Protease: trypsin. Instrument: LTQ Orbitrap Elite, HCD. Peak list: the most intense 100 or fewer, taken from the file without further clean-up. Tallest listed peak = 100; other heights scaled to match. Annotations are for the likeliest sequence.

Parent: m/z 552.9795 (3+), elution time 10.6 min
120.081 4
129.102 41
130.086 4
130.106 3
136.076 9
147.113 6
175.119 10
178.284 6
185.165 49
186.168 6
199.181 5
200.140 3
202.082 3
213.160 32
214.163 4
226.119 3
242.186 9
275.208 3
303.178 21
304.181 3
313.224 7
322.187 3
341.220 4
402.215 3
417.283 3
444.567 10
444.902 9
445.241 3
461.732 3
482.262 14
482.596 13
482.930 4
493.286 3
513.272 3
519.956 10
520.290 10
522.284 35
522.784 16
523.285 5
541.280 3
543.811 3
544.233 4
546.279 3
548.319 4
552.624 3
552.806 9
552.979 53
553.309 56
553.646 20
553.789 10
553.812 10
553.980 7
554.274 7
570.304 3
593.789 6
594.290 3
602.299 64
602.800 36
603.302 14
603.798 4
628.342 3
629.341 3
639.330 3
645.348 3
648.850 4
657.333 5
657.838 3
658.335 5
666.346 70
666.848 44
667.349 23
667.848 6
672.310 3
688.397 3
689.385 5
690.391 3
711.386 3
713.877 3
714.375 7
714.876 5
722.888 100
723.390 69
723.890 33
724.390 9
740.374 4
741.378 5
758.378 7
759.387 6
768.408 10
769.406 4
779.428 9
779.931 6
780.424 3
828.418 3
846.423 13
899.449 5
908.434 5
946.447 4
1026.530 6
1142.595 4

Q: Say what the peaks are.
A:
ion	m/z
y1+	175.119
y2+	303.178
y9++	522.284
y10++	602.299
y11++	666.346
y11+++	444.567
y12++	722.888
y12+++	482.262
y13++	779.428
y13+++	519.956
b2+	213.160
y9-NH3+	1026.530
y10-NH3++	593.789
y12-H2O++	713.877
y12-NH3++	714.375
a2+	185.165
parent+++	552.979
IK internal	242.186
IKC(cam) internal	402.215
a2+ M+1	186.168
b2+ M+1	214.163
y2+ M+1	304.181
y11+++ M+1	444.902
y12+++ M+1	482.596
y12+++ M+2	482.930
y13+++ M+1	520.290
y9++ M+1	522.784
y9++ M+2	523.285
parent+++ M+1	553.309
parent+++ M+2	553.646
parent+++ M+3	553.980
y10-NH3++ M+1	594.290
y10++ M+1	602.800
y10++ M+2	603.302
y10++ M+3	603.798
y11++ M+1	666.848
y11++ M+2	667.349
y11++ M+3	667.848
y12-NH3++ M+1	714.876
y12++ M+1	723.390
y12++ M+2	723.890
y12++ M+3	724.390
y13++ M+1	779.931

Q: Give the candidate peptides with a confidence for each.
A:
1. VIIKC(cam)PTSGRLEQR	99%